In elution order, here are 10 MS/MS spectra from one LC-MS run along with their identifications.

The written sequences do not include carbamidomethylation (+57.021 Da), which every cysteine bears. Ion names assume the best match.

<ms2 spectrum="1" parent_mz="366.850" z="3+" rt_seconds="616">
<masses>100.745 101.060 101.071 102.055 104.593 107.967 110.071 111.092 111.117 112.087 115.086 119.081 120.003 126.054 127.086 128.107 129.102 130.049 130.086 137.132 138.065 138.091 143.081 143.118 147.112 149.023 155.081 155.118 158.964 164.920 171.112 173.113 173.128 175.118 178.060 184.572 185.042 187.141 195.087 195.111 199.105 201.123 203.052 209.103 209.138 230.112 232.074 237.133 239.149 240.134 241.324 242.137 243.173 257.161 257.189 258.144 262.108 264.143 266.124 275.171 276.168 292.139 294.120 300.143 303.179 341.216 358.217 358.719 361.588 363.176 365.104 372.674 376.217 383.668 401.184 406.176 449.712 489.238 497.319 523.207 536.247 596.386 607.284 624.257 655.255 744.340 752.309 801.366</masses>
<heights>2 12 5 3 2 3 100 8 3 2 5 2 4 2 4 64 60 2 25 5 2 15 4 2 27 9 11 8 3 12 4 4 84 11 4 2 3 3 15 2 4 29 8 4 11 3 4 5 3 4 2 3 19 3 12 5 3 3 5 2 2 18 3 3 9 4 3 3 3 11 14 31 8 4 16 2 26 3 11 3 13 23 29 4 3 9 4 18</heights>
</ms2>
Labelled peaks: 101.071 -> imm. Q, 110.071 -> imm. H, 127.086 -> PG-CO internal, 129.102 -> y1-H2O, 130.086 -> y1-NH3, 138.091 -> y2^2, 147.112 -> y1, 155.081 -> PG internal, 171.112 -> TP-CO internal, 173.128 -> a2, 195.087 -> GH internal, 199.105 -> TP internal, 201.123 -> b2, 209.103 -> HA internal, 230.112 -> TQ internal, 232.074 -> AC internal, 257.161 -> y2-H2O, 258.144 -> y2-NH3, 266.124 -> GHA internal, 275.171 -> y2, 292.139 -> PGH internal, 300.143 -> y8^3, 363.176 -> PGHA internal, 372.674 -> y6^2, 376.217 -> y3, 401.184 -> y7^2, 449.712 -> y8^2, 523.207 -> PGHAC internal, 536.247 -> y4, 607.284 -> y5, 624.257 -> PGHACT internal, 744.340 -> y6, 801.366 -> y7
Possible peptides:
1. VTPGHACTQK: 99%
Organism: Homo sapiens
Residues the ladder does not order: V1-T2

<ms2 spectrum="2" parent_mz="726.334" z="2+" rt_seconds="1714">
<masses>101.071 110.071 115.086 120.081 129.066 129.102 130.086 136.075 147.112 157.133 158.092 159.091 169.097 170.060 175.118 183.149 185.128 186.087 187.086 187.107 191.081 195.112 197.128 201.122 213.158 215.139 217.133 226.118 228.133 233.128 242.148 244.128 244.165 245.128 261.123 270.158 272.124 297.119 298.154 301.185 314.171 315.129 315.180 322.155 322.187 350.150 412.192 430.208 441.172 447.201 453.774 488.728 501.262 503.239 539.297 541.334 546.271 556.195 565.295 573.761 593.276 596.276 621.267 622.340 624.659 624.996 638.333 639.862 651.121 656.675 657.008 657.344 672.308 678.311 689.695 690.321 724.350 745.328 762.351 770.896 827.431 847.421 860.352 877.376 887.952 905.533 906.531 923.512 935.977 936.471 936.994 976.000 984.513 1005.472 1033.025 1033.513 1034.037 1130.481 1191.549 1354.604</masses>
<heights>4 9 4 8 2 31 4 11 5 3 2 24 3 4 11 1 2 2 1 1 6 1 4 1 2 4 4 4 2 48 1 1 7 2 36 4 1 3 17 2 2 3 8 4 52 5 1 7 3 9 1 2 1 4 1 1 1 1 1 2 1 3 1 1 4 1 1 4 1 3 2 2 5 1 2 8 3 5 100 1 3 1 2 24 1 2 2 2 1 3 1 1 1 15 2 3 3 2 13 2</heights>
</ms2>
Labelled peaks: 120.081 -> imm. F, 136.075 -> imm. Y, 158.092 -> y1-NH3, 159.091 -> imm. W, 175.118 -> y1, 233.128 -> a2, 244.128 -> KD internal, 261.123 -> b2, 315.180 -> WK internal, 322.155 -> YW-CO internal, 322.187 -> y2, 350.150 -> YW internal, 430.208 -> WKD internal, 441.172 -> DPNN internal, 447.201 -> b3, 503.239 -> y8^2, 596.276 -> y9^2, 672.308 -> b5-H2O, 690.321 -> b5, 745.328 -> y6-NH3, 762.351 -> y6, 860.352 -> y7-NH3, 877.376 -> y7, 1005.472 -> y8, 1130.481 -> b9, 1191.549 -> y9, 1354.604 -> y10
Possible peptides:
1. PYWKDPNNDFR: 99%
Organism: Homo sapiens
Residues the ladder does not order: P6-D9

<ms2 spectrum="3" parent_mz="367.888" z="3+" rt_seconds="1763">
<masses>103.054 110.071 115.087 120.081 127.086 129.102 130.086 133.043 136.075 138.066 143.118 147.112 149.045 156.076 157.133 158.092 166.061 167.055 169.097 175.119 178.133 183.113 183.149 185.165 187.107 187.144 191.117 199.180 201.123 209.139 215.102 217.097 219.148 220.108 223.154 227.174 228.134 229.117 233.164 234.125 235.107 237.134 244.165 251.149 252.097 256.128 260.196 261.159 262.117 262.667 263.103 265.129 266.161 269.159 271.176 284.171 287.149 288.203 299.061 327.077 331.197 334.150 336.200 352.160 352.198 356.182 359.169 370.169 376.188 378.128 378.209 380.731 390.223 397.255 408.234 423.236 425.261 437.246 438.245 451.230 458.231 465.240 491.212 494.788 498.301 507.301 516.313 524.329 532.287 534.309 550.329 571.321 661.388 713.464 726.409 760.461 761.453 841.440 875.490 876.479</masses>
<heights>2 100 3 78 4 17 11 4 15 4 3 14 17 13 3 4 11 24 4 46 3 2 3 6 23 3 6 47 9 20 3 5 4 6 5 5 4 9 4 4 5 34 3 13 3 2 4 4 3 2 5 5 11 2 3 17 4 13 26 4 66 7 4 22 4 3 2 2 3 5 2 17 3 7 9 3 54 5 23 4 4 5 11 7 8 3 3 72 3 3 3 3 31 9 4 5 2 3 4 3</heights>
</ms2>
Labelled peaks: 110.071 -> imm. H, 158.092 -> y1-NH3, 175.119 -> y1, 187.107 -> DV-CO internal, 199.180 -> a2, 201.123 -> ID-CO internal, 209.139 -> VH-CO internal, 215.102 -> DV internal, 223.154 -> HL-CO internal, 227.174 -> b2, 229.117 -> ID internal, 237.134 -> VH internal, 251.149 -> HL internal, 262.667 -> y4^2, 271.176 -> y2-NH3, 288.203 -> y2, 331.197 -> y5^2, 336.200 -> VHV internal, 352.160 -> DVH internal, 380.731 -> y6^2, 408.234 -> y3-NH3, 425.261 -> y3, 438.245 -> y7^2, 451.230 -> DVHV internal, 494.788 -> y8^2, 507.301 -> y4-NH3, 524.329 -> y4, 661.388 -> y5, 760.461 -> y6, 875.490 -> y7
Possible peptides:
1. LIDVHVHLR: 99%
Organism: Homo sapiens
Residues the ladder does not order: none

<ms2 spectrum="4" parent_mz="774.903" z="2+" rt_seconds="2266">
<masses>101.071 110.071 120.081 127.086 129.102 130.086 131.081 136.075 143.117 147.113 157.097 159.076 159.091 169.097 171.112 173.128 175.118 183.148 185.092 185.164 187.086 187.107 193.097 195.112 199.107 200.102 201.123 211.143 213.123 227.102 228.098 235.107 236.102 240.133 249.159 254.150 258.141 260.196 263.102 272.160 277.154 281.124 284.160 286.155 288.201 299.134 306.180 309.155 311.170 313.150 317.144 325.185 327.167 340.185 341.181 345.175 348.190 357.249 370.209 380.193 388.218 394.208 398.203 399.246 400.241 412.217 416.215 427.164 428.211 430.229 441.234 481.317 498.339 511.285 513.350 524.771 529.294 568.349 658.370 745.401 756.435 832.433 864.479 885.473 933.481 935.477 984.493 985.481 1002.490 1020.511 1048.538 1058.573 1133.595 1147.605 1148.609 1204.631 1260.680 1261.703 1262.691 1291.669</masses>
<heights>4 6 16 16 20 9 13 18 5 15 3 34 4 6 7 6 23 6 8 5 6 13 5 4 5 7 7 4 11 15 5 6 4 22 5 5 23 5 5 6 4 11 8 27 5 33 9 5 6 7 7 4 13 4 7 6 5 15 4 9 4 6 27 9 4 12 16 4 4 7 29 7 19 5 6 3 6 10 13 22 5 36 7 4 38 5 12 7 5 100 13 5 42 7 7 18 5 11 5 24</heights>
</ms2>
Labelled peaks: 131.081 -> a2, 143.117 -> AV-CO internal, 159.076 -> b2, 169.097 -> VS-H2O internal, 171.112 -> AV internal, 173.128 -> LS-CO internal, 175.118 -> y1, 183.148 -> PL-CO internal, 187.107 -> VS internal, 201.123 -> LS internal, 211.143 -> PL internal, 240.133 -> b3-H2O, 254.150 -> SAL-H2O internal, 258.141 -> b3, 272.160 -> SAL internal, 288.201 -> y2, 327.167 -> b4-H2O, 345.175 -> b4, 388.218 -> a5, 398.203 -> b5-H2O, 416.215 -> b5, 481.317 -> y4-NH3, 498.339 -> y4, 511.285 -> b6-H2O, 529.294 -> b6, 658.370 -> y5, 745.401 -> y6, 832.433 -> y7, 933.481 -> y8, 1020.511 -> y9, 1133.595 -> y10, 1204.631 -> y11, 1291.669 -> y12
Possible peptides:
1. SAVSALSTSSCPLLR: 99%
Organism: Homo sapiens
Residues the ladder does not order: S1-A2, P12-L13

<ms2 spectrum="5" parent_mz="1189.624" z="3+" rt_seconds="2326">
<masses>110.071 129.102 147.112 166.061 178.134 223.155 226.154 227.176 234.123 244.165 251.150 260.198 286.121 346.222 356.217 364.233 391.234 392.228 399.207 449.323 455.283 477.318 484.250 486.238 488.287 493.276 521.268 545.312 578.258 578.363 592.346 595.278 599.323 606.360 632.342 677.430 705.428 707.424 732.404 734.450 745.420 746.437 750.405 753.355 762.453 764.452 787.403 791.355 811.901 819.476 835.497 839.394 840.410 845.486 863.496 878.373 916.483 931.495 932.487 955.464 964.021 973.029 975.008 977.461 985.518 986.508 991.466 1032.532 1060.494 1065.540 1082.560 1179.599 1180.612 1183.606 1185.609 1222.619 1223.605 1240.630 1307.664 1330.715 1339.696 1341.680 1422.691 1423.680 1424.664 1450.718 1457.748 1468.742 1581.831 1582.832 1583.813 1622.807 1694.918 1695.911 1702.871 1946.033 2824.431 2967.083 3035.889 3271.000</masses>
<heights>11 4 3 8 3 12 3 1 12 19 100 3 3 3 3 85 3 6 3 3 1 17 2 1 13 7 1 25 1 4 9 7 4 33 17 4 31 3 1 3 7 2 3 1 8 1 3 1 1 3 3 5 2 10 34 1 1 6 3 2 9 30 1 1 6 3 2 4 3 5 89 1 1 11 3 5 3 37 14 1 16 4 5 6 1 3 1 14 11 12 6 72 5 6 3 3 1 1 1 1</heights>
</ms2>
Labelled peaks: 110.071 -> imm. H, 129.102 -> y1-H2O, 147.112 -> y1, 226.154 -> y2-H2O, 244.165 -> y2, 356.217 -> IIE internal, 364.233 -> LHI internal, 391.234 -> y3, 455.283 -> IIEV internal, 477.318 -> LHII internal, 484.250 -> y9-H2O^2, 488.287 -> y4, 493.276 -> HIIE internal, 595.278 -> PPTGNQ internal, 599.323 -> y5-NH3, 787.403 -> y7, 811.901 -> b15^2, 916.483 -> y17^2, 964.021 -> y18-H2O^2, 973.029 -> y18^2, 985.518 -> y9, 1065.540 -> y10-NH3, 1082.560 -> y10, 1183.606 -> y11, 1222.619 -> y12-H2O, 1223.605 -> y12-NH3, 1240.630 -> y12, 1339.696 -> y13, 1450.718 -> y14-H2O, 1468.742 -> y14, 1581.831 -> y15, 1582.832 -> y15 M+1, 1622.807 -> b15, 1694.918 -> y16, 1695.911 -> y16 M+1
Possible peptides:
1. (+42.01)-STLFCFAVRGQAGGKLHIIEVGTPPTGNQPFPK: 85%
Organism: Homo sapiens
Residues the ladder does not order: S1-K15, P25-T26, G27-Q29

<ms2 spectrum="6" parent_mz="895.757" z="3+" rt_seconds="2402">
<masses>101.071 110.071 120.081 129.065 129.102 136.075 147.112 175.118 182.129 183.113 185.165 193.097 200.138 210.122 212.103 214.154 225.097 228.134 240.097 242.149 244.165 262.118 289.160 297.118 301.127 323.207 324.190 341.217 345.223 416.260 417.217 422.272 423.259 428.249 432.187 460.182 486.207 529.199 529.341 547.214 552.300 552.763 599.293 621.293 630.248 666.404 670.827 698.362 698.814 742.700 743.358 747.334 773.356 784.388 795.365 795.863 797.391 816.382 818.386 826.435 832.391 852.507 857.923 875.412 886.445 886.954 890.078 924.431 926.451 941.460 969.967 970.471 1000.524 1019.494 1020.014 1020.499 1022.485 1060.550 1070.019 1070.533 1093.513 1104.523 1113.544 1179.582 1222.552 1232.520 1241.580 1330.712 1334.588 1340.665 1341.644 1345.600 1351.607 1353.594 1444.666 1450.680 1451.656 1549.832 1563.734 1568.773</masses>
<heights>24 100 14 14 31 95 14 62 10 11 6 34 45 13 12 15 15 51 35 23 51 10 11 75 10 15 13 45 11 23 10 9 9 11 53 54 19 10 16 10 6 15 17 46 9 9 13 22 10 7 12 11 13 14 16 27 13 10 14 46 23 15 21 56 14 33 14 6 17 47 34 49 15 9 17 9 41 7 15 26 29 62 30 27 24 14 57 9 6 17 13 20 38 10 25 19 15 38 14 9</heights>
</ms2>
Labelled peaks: 101.071 -> imm. Q, 110.071 -> imm. H, 120.081 -> imm. F, 136.075 -> imm. Y, 175.118 -> y1, 200.138 -> NI-CO internal, 212.103 -> a2, 225.097 -> SH internal, 228.134 -> NI internal, 240.097 -> b2, 242.149 -> AAV internal, 262.118 -> FN internal, 297.118 -> b3, 301.127 -> HY internal, 345.223 -> y3, 416.260 -> y4, 432.187 -> a4, 460.182 -> b4, 486.207 -> b9^2, 529.199 -> b5-H2O, 529.341 -> y5, 547.214 -> b5, 552.763 -> y9^2, 621.293 -> y10^2, 630.248 -> b6-H2O, 666.404 -> y6, 670.827 -> y11^2, 747.334 -> b7, 784.388 -> y13^2, 826.435 -> y7, 857.923 -> y14^2, 890.078 -> parent-NH3^3, 924.431 -> y8-NH3, 926.451 -> y15^2, 941.460 -> y8, 969.967 -> y16^2, 970.471 -> y16^2 M+1, 1019.494 -> y17^2, 1070.019 -> y18^2, 1104.523 -> y9, 1113.544 -> y19^2, 1232.520 -> b11, 1241.580 -> y10, 1340.665 -> y11, 1345.600 -> b12, 1444.666 -> b13, 1563.734 -> b14-H2O
Possible peptides:
1. (-17.03)-QQGYSTVSHFNIVHYDCHLAAVR: 99%
Organism: Homo sapiens
Residues the ladder does not order: Q1-Q2, A21-V22

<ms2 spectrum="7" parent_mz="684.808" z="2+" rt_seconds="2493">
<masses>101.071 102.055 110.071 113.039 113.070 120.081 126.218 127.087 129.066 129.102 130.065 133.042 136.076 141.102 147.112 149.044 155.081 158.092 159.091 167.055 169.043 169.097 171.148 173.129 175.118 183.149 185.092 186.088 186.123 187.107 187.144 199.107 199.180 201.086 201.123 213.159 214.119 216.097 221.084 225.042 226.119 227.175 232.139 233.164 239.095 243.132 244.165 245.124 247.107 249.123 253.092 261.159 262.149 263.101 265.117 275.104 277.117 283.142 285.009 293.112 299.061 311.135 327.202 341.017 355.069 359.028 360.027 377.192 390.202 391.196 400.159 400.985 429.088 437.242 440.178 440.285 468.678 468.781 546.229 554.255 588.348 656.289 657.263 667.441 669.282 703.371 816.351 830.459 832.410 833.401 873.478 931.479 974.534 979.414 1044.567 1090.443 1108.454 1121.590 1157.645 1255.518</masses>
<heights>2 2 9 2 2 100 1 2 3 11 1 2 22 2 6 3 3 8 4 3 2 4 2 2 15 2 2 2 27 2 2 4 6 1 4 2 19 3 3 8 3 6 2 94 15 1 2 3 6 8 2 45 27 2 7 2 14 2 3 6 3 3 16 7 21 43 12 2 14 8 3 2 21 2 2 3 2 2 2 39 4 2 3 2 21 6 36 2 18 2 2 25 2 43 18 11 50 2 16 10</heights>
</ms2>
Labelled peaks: 102.055 -> imm. E, 120.081 -> imm. F, 136.076 -> imm. Y, 158.092 -> y1-NH3, 175.118 -> y1, 233.164 -> a2, 245.124 -> y2-NH3, 249.123 -> FE-CO internal, 261.159 -> b2, 262.149 -> y2, 263.101 -> FD internal, 265.117 -> EY-CO internal, 275.104 -> EY-H2O internal, 277.117 -> FE internal, 293.112 -> EY internal, 390.202 -> b3, 391.196 -> y3, 440.178 -> FEY internal, 554.255 -> y4, 669.282 -> y5, 816.351 -> y6, 979.414 -> y7, 1090.443 -> y8-H2O, 1108.454 -> y8, 1255.518 -> y9
Possible peptides:
1. LFEYFDYESR: 99%
Organism: Homo sapiens
Residues the ladder does not order: none

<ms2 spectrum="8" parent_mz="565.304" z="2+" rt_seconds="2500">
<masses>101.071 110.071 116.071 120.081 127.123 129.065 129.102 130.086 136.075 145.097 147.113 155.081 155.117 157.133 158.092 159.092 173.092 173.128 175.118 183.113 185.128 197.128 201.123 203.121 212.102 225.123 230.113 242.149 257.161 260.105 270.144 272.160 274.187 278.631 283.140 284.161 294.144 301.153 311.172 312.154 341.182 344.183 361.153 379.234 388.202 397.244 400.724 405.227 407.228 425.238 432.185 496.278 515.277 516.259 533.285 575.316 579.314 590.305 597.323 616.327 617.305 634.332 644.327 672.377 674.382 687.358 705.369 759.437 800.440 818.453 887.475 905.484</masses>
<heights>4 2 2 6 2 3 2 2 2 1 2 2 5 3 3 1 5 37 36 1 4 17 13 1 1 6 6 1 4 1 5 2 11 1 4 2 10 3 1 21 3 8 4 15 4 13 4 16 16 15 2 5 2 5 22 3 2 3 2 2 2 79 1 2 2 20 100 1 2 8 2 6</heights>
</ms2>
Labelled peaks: 101.071 -> imm. Q, 145.097 -> AT-CO internal, 155.081 -> AT-H2O internal, 157.133 -> LA-CO internal, 158.092 -> y1-NH3, 173.092 -> AT internal, 173.128 -> IS-CO internal, 175.118 -> y1, 183.113 -> IS-H2O internal, 185.128 -> LA internal, 197.128 -> a2, 201.123 -> IS internal, 212.102 -> TQ-H2O internal, 225.123 -> b2, 230.113 -> TQ internal, 257.161 -> y2-NH3, 260.105 -> QM internal, 272.160 -> SLA internal, 274.187 -> y2, 284.161 -> a3, 294.144 -> b3-H2O, 312.154 -> b3, 344.183 -> y6-H2O^2, 361.153 -> TQM internal, 388.202 -> y3-NH3, 397.244 -> a4, 400.724 -> y7-H2O^2, 405.227 -> y3, 407.228 -> b4-H2O, 425.238 -> b4, 496.278 -> b5, 515.277 -> y4-H2O, 516.259 -> y4-NH3, 533.285 -> y4, 579.314 -> b6-H2O, 597.323 -> b6, 616.327 -> y5-H2O, 617.305 -> y5-NH3, 634.332 -> y5, 687.358 -> y6-H2O, 705.369 -> y6, 800.440 -> y7-H2O, 818.453 -> y7, 887.475 -> y8-H2O, 905.484 -> y8
Possible peptides:
1. (-17.03)-QISLATQMVR: 99%
Organism: Homo sapiens
Residues the ladder does not order: Q1-I2

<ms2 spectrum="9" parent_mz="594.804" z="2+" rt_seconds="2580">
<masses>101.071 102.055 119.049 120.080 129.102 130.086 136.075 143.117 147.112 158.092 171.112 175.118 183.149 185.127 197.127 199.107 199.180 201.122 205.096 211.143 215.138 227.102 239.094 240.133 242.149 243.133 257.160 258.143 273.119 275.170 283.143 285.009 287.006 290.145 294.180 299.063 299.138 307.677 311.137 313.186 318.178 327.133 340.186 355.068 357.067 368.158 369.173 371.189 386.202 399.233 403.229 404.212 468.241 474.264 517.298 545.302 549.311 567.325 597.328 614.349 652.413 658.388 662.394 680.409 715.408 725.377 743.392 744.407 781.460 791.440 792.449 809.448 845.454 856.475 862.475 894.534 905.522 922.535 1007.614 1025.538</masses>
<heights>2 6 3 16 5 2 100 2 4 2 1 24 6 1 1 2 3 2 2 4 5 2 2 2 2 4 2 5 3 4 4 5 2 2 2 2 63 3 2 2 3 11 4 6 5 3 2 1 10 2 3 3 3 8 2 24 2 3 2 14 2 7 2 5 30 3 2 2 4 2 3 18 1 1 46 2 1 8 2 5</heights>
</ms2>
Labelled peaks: 120.080 -> imm. F, 136.075 -> imm. Y, 143.117 -> GI-CO internal, 158.092 -> y1-NH3, 171.112 -> GI internal, 175.118 -> y1, 185.127 -> IA internal, 205.096 -> FG internal, 242.149 -> GIA internal, 273.119 -> y2-NH3, 283.143 -> YF-CO internal, 290.145 -> y2, 299.138 -> a2, 311.137 -> YF internal, 313.186 -> GIAA internal, 318.178 -> FGI internal, 327.133 -> b2, 368.158 -> YFG internal, 371.189 -> AALD internal, 386.202 -> y3-NH3, 403.229 -> y3, 474.264 -> y4, 545.302 -> y5, 658.388 -> y6, 715.408 -> y7, 845.454 -> y8-NH3, 862.475 -> y8, 1025.538 -> y9
Possible peptides:
1. YYFGIAALDR: 99%
Organism: Homo sapiens
Residues the ladder does not order: none

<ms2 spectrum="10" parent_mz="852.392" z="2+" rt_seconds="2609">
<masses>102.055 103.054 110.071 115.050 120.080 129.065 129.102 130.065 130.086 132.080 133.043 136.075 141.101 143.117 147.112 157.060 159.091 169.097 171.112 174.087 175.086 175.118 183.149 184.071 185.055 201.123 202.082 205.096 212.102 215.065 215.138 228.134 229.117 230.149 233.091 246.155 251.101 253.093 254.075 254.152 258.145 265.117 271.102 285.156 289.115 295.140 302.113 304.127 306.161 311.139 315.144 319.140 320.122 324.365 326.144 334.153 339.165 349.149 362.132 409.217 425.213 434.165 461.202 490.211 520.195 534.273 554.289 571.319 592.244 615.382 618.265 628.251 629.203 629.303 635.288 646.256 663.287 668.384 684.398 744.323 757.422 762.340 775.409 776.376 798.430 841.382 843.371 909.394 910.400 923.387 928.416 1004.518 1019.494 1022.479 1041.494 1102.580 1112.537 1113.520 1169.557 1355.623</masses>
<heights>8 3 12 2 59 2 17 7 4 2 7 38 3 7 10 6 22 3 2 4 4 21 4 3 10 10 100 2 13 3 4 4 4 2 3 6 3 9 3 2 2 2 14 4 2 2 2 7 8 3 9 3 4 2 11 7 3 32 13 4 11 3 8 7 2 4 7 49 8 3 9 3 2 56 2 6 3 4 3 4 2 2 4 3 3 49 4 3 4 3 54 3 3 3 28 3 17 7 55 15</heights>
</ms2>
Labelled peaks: 120.080 -> imm. F, 129.065 -> GA internal, 136.075 -> imm. Y, 159.091 -> imm. W, 174.087 -> a2, 175.118 -> y1, 184.071 -> b2-H2O, 185.055 -> b2-NH3, 201.123 -> LS internal, 202.082 -> b2, 246.155 -> y2, 306.161 -> FW-CO internal, 315.144 -> WGA internal, 334.153 -> FW internal, 349.149 -> b3, 409.217 -> y3, 592.244 -> b5, 629.303 -> y5, 635.288 -> a6, 646.256 -> b6-NH3, 663.287 -> b6, 744.323 -> y6, 776.376 -> b7, 841.382 -> y7, 910.400 -> y8-H2O, 928.416 -> y8, 1041.494 -> y9, 1112.537 -> y10, 1169.557 -> y11, 1355.623 -> y12
Possible peptides:
1. SNFWGALSPDGYYAR: 99%
Organism: Homo sapiens
Residues the ladder does not order: S1-N2, G11-Y12

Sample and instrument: Sample origin: Homo sapiens. Sample conditions: run type: fraction series; strain: HCCLM3; material: cells; health: hepatocellular carcinoma; method: Q Exactive, data-dependent LC-MS/MS. Fragmentation used: HCD.